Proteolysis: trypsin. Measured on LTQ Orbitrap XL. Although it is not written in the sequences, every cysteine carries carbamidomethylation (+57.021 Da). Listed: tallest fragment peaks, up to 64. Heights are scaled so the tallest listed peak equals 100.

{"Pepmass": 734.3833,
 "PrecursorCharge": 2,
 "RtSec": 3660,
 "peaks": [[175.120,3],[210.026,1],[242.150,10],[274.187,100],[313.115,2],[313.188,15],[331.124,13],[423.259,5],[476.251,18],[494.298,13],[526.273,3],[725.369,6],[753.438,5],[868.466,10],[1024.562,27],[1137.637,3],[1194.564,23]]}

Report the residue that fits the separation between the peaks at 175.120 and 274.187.
The spacing of 99.067 matches valine (V), whose residue mass is 99.068.

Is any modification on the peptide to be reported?
No modification to report.

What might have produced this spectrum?
* DSQLGVDKVHDVR (almost certain, 99%)

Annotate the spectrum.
{"175.120": "y1", "242.150": "internal QL", "274.187": "y2", "313.115": "b3-H2O", "331.124": "b3", "526.273": "y4", "725.369": "prec-H2O(2+)", "753.438": "y6", "868.466": "y7", "1024.562": "y9", "1137.637": "y10", "1194.564": "b11"}

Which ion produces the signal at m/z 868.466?
That peak, m/z 868.466, is y7: the last 7 residues (DKVHDVR), charge 1+.

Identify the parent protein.
ATPase, AAA family (PP_4573, Q88E93), residues 80 to 92.

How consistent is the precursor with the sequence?
Taking 734.3812 as the calculated m/z, the error equals +2.9 ppm.